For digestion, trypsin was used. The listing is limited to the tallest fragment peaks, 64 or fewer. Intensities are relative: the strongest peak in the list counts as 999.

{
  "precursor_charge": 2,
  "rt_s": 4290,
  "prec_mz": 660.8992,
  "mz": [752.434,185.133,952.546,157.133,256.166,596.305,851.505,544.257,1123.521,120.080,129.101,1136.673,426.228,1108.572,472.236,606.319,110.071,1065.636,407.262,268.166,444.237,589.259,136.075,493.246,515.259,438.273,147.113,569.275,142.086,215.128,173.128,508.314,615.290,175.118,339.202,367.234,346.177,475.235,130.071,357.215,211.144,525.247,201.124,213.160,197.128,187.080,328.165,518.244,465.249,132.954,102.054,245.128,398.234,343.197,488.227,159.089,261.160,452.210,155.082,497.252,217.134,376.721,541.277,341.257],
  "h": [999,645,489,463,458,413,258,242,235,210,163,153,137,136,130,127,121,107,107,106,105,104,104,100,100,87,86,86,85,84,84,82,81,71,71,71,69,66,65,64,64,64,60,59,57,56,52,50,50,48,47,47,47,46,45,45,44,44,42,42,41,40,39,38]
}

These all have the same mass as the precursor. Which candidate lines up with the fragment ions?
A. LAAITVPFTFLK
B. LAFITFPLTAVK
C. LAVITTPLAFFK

A
The counts of b and y ions that match are 10 for A, 2 for B and 2 for C.

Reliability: 0.99
Assignments: y1 +K at 147.113; y3 +FL at 407.262; y4 +T at 508.314; y6 +PF at 752.434; y6(2+) at 376.721; y7 +V at 851.505; y8 +T at 952.546; y9 +I at 1065.636; y10 +A at 1136.673; b3 +LAA at 256.166; y1-18 at 129.101; a2 at 157.133; int. TV-28 at 173.128; int. VP at 197.128; int. TV at 201.124; int. PF-28 at 217.134; int. PF at 245.128; int. FL at 261.160; int. PFT-18 at 328.165; int. PFT at 346.177; int. AAIT at 357.215; int. PFTF at 493.246; Imm-F at 120.080